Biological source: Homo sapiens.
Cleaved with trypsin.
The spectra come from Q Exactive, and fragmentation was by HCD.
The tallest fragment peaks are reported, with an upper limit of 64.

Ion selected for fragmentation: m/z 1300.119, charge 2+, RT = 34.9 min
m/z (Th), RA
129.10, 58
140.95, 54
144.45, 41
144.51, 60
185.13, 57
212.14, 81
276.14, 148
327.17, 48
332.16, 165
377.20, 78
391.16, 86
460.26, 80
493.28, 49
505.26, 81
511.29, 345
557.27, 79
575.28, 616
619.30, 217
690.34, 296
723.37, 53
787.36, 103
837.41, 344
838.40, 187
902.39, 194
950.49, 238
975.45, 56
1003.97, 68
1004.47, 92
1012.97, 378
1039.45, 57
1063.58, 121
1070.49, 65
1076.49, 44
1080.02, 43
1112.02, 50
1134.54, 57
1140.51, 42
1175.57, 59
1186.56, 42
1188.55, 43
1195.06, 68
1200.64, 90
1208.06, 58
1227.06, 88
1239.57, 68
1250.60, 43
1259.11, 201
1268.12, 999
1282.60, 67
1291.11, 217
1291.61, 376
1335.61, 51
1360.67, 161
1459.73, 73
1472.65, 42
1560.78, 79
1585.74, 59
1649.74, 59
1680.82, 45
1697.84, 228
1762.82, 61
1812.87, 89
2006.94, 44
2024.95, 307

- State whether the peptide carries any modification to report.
  Yes. To report: oxidation on M3 and carbamidomethylation on C12.

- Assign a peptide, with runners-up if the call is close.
  #1 AIM[+15.9949]KDPDDHTVC[+57.0215]HLLFANQTEK | 99%

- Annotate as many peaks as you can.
    377.20 y3+
  505.26 y4+
  619.30 y5+
  690.34 y6+
  837.41 y7+
  950.49 y8+
  1063.58 y9+
  1200.64 y10+
  1360.67 y11+
  1459.73 y12+
  1560.78 y13+
  1697.84 y14+
  1812.87 y15+
  2024.95 y17+
  1012.97 y17++
  1070.49 y18++
  1134.54 y19++
  1208.06 y20++
  185.13 b2+
  332.16 b3+
  460.26 b4+
  575.28 b5+
  787.36 b7+
  902.39 b8+
  1039.45 b9+
  1239.57 b11+
  1649.74 b14+
  1762.82 b15+
  1112.02 b19++
  1227.06 b21++
  129.10 y1-H2O+
  1680.82 y14-NH3+
  2006.94 y17-H2O+
  1003.97 y17-H2O++
  1004.47 y17-NH3++
  511.29 b5-CH4SO+
  557.27 b5-H2O+
  723.37 b7-CH4SO+
  838.40 b8-CH4SO+
  975.45 b9-CH4SO+
  1076.49 b10-CH4SO+
  1175.57 b11-CH4SO+
  1472.65 b13-CH4SO+
  1585.74 b14-CH4SO+
  1268.12 p-CH4SO++
  1291.11 p-H2O++
  1291.61 p-NH3++
  276.14 internal-M[+15.9949]K
  391.16 internal-M[+15.9949]KD

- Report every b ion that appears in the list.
  b2, b3, b4, b5, b7, b8, b9, b11, b14, b15, b19 and b21.